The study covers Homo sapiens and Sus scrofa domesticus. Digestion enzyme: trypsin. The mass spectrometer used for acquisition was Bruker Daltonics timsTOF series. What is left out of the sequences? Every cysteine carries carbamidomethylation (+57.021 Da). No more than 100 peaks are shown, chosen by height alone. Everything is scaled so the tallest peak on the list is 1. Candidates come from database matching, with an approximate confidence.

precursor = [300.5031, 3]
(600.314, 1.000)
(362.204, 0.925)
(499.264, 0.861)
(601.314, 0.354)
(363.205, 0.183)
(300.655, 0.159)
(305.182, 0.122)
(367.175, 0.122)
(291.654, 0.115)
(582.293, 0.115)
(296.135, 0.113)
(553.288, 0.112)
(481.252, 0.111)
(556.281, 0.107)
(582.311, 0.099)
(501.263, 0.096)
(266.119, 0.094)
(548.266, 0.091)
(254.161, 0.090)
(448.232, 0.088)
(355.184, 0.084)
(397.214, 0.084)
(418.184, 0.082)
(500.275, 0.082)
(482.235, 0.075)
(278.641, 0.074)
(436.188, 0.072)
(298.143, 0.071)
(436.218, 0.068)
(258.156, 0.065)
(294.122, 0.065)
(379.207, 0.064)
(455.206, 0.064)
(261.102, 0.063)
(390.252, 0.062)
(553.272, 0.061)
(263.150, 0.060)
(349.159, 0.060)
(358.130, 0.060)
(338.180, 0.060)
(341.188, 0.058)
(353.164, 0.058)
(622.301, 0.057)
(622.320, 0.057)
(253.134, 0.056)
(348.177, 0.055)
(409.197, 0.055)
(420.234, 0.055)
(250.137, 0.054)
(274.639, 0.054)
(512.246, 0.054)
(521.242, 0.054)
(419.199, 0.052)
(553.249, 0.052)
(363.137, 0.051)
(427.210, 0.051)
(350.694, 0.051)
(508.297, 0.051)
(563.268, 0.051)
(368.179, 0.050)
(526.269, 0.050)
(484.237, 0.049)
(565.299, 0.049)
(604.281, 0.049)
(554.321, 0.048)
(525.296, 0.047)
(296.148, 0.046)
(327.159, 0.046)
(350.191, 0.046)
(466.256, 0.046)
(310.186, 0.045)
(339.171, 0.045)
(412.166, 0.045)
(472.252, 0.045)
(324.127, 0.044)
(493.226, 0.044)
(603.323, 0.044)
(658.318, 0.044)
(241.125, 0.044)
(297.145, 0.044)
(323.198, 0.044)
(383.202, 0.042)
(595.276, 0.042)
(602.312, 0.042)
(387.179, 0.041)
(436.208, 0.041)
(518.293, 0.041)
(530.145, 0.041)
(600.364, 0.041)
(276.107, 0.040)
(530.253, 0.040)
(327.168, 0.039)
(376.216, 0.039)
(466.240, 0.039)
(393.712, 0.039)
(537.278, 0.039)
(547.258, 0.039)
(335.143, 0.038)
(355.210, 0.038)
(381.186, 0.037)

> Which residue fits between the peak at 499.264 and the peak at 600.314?
The step is 101.050; threonine (T) has residue mass 101.048 and matches it.

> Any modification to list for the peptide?
Nope.

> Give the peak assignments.
305.182 y3 +ASK, 362.204 y4 +G, 499.264 y5 +H, 250.137 y5^2, 600.314 y6 +T, 350.191 y7^2 +V, 393.712 y8^2 +S, 481.252 y5-18, 482.235 y5-17, 582.293 y6-18, 291.654 y6-18^2, 341.188 y7-18^2, 296.135 THG internal, 367.175 THGA internal, 363.205 y4+i, 368.179 THGA internal+i, 601.314 y6+i, 602.312 y6+2i

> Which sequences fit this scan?
- LSVTHGASK	95%